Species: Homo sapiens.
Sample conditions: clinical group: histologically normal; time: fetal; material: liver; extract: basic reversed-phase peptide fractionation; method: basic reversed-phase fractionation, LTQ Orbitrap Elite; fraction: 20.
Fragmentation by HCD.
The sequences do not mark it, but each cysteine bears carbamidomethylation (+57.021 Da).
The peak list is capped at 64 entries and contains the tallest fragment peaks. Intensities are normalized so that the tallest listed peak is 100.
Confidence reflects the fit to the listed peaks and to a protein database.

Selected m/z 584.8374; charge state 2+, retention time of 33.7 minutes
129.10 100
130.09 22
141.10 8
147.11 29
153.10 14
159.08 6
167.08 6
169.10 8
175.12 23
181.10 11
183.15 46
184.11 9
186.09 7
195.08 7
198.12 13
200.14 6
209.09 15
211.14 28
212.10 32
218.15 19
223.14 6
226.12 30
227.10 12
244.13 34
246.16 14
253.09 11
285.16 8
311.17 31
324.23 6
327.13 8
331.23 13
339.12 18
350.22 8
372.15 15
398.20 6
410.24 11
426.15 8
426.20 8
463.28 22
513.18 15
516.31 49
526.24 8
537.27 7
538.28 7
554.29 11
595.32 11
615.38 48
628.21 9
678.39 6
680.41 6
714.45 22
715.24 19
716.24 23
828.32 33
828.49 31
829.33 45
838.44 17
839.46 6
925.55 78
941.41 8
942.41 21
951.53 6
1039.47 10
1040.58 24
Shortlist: {"KDPNVVGQLAK": "99%"}
Modified residues: none
Chemical formula: C51H89N15O16
Monoisotopic mass: 1167.6612 Da
Share of listed intensity explained: 55%
Bonds covered: 9 of 10
Organism: Homo sapiens
Measured neutral mass: 1167.660 Da
Stretches of unproven order: G7-Q8
Assigned peaks: 147.11 is y1, 218.15 is y2, 331.23 is y3, 516.31 is y5, 615.38 is y6, 714.45 is y7, 828.49 is y8, 925.55 is y9, 463.28 is y9^2, 1040.58 is y10, 244.13 is b2, 554.29 is b5, 838.44 is b8, 951.53 is b9, 129.10 is y1-18, 130.09 is y1-17, 200.14 is y2-18, 226.12 is b2-18, 227.10 is b2-17, 537.27 is b5-17, 285.16 is internal-VGQ, 311.17 is internal-PNV, 327.13 is internal-DPN, 410.24 is internal-PNVV, 426.20 is internal-DPNV, 595.32 is internal-PNVVGQ